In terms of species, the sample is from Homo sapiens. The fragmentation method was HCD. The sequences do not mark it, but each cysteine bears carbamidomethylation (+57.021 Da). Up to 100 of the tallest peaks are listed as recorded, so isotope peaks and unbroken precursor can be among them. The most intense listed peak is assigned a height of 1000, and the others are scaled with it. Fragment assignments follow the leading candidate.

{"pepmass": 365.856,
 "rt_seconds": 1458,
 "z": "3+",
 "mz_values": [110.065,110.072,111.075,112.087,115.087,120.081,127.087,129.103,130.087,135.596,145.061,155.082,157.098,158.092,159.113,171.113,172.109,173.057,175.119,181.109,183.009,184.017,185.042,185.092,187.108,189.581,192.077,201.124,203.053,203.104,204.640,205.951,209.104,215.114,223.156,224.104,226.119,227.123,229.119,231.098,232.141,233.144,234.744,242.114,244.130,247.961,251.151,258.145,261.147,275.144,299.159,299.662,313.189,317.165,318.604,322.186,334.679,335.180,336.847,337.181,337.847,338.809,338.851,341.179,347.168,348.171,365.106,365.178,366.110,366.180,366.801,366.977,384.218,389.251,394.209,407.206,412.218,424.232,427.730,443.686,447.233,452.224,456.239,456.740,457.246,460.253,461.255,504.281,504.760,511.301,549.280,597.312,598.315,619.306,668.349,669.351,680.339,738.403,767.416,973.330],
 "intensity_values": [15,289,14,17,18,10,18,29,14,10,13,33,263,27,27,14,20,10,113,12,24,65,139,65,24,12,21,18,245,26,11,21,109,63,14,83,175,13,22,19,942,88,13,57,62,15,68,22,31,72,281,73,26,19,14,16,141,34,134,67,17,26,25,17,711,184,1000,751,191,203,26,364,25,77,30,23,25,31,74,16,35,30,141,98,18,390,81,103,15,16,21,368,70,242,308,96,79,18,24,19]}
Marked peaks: [(110.072, "imm. H"), (111.075, "imm. H iso1"), (112.087, "imm. R-NH3"), (127.087, "int. PG-CO"), (145.061, "int. GS"), (155.082, "int. PG"), (157.098, "a2"), (158.092, "y1-NH3"), (159.113, "int. SV-CO"), (171.113, "int. VA"), (173.057, "int. DG"), (175.119, "y1"), (181.109, "int. AH-CO"), (185.092, "b2"), (187.108, "int. SV"), (201.124, "int. LD-CO"), (209.104, "int. AH"), (215.114, "y2-NH3"), (223.156, "int. HL-CO"), (224.104, "b3-H2O"), (226.119, "int. GSV-H2O"), (227.123, "int. GSV-H2O iso1"), (229.119, "int. LD"), (232.141, "y2"), (233.144, "y2 iso1"), (242.114, "b3"), (244.130, "int. GSV"), (251.151, "int. HL"), (258.145, "int. SVA"), (299.159, "y5^2"), (299.662, "y5^2 iso1"), (322.186, "int. AHL"), (334.679, "y6^2"), (335.180, "y6^2 iso1"), (336.847, "y10^3"), (337.181, "y10^3 iso1"), (347.168, "y3"), (348.171, "y3 iso1"), (366.180, "int. HLD"), (412.218, "int. PGSVA"), (427.730, "y8^2"), (447.233, "y9-H2O^2"), (452.224, "b10-H2O^2"), (456.239, "y9^2"), (456.740, "y9^2 iso1"), (457.246, "y9^2 iso2"), (460.253, "y4"), (461.255, "y4 iso1"), (549.280, "int. PGSVAH"), (597.312, "y5"), (598.315, "y5 iso1"), (668.349, "y6"), (669.351, "y6 iso1"), (767.416, "y7")]
First choice: SPGSVAHLDGR
Confidence in the match: firm
Explained intensity: 61% | Source protein: Pro-interleukin-16 (IL16, Q14005) | Residues: 388-398 | Precursor neutral mass: 1094.546 Da